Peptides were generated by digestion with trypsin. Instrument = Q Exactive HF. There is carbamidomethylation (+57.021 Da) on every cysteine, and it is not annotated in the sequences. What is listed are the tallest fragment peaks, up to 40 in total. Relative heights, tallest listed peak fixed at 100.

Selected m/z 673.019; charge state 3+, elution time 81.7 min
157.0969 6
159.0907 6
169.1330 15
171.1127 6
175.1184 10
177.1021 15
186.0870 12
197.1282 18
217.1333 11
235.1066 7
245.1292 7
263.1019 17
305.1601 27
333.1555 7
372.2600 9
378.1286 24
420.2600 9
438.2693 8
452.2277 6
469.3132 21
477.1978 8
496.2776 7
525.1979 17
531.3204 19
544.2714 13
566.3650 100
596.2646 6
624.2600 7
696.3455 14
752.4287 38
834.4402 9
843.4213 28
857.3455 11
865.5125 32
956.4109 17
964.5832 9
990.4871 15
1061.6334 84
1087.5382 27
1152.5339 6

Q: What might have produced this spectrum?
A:
* AGGFFDFDVPVIGEPPPKK 99%

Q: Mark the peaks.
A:
m/z 372.26: y3
m/z 469.31: y4
m/z 566.37: y5
m/z 752.43: y7
m/z 865.51: y8
m/z 964.58: y9
m/z 1061.63: y10
m/z 531.32: y10²⁺
m/z 186.09: b3
m/z 333.16: b4
m/z 857.35: b8
m/z 956.41: b9
m/z 1152.53: b11
m/z 834.44: y15-NH3²⁺
m/z 305.16: a4
m/z 169.13: VP-CO internal
m/z 171.11: IG internal
m/z 197.13: VP internal
m/z 235.11: FD-CO internal
m/z 263.10: FD internal
m/z 378.13: DFD internal
m/z 420.26: PPPK internal
m/z 477.20: DFDV internal
m/z 496.28: PVIGE internal
m/z 525.20: FDFD internal

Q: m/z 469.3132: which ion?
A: m/z 469.3132 represents y4, namely the last 4 residues (PPKK), charge 1+.

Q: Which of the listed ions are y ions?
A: y3, y4, y5, y7, y8, y9 and y10.

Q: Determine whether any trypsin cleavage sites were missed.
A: Missed after K18; count 1.

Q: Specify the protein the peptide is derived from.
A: non-specific serine/threonine protein kinase (A0A7M7T6N7), residues 5745 to 5763; the same sequence is also encoded elsewhere (other genes: 9).